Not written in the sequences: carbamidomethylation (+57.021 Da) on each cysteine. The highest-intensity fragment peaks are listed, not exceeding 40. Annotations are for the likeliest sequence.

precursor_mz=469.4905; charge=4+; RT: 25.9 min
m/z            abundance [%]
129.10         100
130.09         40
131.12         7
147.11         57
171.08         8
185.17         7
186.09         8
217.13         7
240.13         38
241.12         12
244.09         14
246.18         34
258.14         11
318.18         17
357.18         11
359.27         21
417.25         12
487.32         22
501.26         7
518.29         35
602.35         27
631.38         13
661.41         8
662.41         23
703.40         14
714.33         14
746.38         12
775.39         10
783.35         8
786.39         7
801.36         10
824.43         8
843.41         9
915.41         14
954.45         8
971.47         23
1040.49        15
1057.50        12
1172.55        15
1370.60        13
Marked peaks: 147.11: y1 +K; 246.18: y2 +V; 359.27: y3 +L; 487.32: y4 +Q; 602.35: y5 +D; 703.40: y6 +T; 258.14: b2 +KE; 786.39: b6; 843.41: b7 +G; 971.47: b8 +Q; 1172.55: b10 +SN; 129.10: y1-H2O; 130.09: y1-NH3; 240.13: b2-H2O; 241.12: b2-NH3; 954.45: b8-NH3; 1040.49: b9-H2O; 1370.60: b12-H2O; 186.09: internal-GQ; 244.09: internal-DQ; 357.18: internal-DQL; 714.33: internal-PFFHGQ
Interpretation: KEPFFHGQSNTDQLVK (99%)
Modified residues: none | Calculated monoisotopic mass: 1873.9323 Da | Cleavages seen: 10 of 15 | Taxon: Sordaria macrospora

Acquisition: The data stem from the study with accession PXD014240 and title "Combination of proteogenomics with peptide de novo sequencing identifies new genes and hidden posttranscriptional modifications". The sample originates from Sordaria macrospora. Experimental condition: strain: R19027 (wild type); genotype: wild type; genome: PRJNA391581; material: mycelium; time: 7 days; medium: BMM liquid medium; method: trypsin digestion, pH 8. The enzyme used for digestion was trypsin.